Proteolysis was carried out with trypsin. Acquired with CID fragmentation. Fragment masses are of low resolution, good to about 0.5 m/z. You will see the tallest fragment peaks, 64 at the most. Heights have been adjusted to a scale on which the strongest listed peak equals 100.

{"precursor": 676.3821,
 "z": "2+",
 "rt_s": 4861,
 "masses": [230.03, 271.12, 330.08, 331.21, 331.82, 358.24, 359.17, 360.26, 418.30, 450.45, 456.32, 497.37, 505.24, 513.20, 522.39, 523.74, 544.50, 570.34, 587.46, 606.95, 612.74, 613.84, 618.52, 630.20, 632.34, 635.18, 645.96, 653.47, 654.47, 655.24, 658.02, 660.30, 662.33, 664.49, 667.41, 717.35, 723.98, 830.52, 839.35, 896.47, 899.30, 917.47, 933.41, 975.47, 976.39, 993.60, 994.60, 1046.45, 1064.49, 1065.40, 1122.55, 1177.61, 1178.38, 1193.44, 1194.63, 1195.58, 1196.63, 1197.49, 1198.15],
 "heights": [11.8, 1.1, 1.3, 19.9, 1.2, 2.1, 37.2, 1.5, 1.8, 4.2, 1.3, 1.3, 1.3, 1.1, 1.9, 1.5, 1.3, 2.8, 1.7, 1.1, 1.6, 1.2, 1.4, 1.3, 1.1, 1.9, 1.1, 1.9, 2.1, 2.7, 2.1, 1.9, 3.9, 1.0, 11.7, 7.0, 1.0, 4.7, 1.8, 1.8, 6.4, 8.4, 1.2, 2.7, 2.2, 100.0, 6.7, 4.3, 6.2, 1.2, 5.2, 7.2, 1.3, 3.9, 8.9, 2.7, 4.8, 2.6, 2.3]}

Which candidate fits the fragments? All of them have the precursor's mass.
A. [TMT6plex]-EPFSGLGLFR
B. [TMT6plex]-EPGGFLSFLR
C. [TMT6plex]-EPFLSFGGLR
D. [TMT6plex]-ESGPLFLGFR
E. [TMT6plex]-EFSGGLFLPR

Choose B, [TMT6plex]-EPGGFLSFLR.

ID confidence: near certain
Peak assignments:
| m/z | ion |
|---|---|
| 993.60 | y9 |
| 359.17 | b1 |
| 570.34 | b4 |
| 717.35 | b5 |
| 830.52 | b6 |
| 917.47 | b7 |
| 1064.49 | b8 |
| 1177.61 | b9 |
| 975.47 | y9-18 |
| 1046.45 | b8-18 |
| 331.21 | a1 |
| 667.41 | precursor-18(2+) |
| 360.26 | b1+i |
| 994.60 | y9+i |
| 1065.40 | b8+i |